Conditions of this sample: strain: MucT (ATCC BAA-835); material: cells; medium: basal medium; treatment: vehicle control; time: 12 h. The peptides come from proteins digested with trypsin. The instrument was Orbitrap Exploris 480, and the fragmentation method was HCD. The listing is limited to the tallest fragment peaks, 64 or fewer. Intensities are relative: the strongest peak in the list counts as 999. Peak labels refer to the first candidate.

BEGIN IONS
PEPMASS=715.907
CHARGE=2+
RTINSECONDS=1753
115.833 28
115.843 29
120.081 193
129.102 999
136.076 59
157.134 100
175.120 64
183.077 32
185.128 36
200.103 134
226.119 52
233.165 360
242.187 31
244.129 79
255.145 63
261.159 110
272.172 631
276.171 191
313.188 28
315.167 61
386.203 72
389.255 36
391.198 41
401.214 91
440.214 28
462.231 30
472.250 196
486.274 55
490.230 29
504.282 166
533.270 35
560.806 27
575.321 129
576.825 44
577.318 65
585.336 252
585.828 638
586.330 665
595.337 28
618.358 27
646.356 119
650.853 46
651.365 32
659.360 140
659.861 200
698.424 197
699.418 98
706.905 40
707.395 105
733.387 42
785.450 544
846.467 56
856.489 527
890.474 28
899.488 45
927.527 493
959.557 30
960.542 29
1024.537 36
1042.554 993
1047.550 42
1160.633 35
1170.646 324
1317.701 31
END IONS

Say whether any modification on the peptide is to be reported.
No.

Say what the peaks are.
- y1, 175.120
- y2, 272.172
- y3, 401.214
- y4, 472.250
- y5, 585.336
- y6, 698.424
- y7, 785.450
- y8, 856.489
- y9, 927.527
- y10, 1042.554
- y11, 1170.646
- y11 2+, 585.828
- y12 2+, 659.360
- b2, 261.159
- b3, 389.255
- b4, 504.282
- b5, 575.321
- b6, 646.356
- b7, 733.387
- b8, 846.467
- b9, 959.557
- y2-NH3, 255.145
- y10-H2O, 1024.537
- y11-H2O 2+, 576.825
- y11-NH3 2+, 577.318
- y12-NH3 2+, 650.853
- b4-H2O, 486.274
- b6-NH3 2+, 315.167
- a2, 233.165
- a6, 618.358
- parent-H2O 2+, 706.905
- parent-NH3 2+, 707.395
- internal LA-CO, 157.134
- internal LA, 185.128
- internal KD, 244.129
- internal FK, 276.171
- internal KDAA, 386.203
- internal FKD, 391.198
- immonium F, 120.081
- y11 2+ M+1, 586.330
- y12 2+ M+1, 659.861

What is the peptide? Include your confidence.
LFKDAASLLAEPR [near certain, 99%]

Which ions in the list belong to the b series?
b2, b3, b4, b5, b6, b7, b8 and b9.

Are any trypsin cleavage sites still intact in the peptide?
1, located after K3.